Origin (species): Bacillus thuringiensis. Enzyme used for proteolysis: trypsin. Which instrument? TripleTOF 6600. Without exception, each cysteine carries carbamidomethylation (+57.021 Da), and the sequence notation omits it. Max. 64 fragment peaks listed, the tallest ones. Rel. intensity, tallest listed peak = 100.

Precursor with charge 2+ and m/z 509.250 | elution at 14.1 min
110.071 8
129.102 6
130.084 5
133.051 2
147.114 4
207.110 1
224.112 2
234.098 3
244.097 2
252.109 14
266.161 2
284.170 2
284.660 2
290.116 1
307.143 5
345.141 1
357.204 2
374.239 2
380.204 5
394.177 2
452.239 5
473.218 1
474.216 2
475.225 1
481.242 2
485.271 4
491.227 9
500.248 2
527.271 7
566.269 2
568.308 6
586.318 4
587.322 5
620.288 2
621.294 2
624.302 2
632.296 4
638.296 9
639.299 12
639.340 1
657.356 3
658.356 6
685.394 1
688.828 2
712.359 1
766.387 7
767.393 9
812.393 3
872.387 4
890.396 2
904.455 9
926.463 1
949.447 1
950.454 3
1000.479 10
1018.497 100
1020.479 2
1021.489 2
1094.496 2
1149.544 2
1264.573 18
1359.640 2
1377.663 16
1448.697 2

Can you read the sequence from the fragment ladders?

Taking the precursor at m/z 509.250 with its charge of 2+, we get a neutral mass of 1016.485 Da.

For the y series, read from the C-terminus and start from water plus a proton (19.018):
y1 147.114: +128.096 = K
y2 307.143: +160.029 = C(+57.02)
y3 394.177: +87.034 = S
y4 491.227: +97.050 = P
y5 638.296: +147.069 = F
y6 766.387: +128.091 = K
Step from the last y ion to MH+: 251.11 = maybe H + N; order not shown

The b ladder begins at 1.007 (a proton) and is read from the N-terminus:
b 252.109: +251.102 = maybe H + N; order not shown
b 380.204: +128.095 = K
b 527.271: +147.067 = F

Together the steps give <251.102>KFPSCK, with each open stretch written as its mass.

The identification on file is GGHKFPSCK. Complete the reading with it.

GGH weighs 251.102, for the gap of 251.102.
The peptide's calculated mass is 1016.486 Da.

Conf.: 99%
Identified fragments: imm H (110.071) | y1-H2O (129.102) | y1-NH3 (130.084) | y1 (147.114) | a3 (224.112) | b3-H2O (234.098) | b3 (252.109) | y2-NH3 (290.116) | y2 (307.143) | b4 (380.204) | y3 (394.177) | y4-H2O (473.218) | y4 (491.227) | p-H2O^2 (500.248) | b5 (527.271) | y5-H2O (620.288) | y5 (638.296) | y6 (766.387)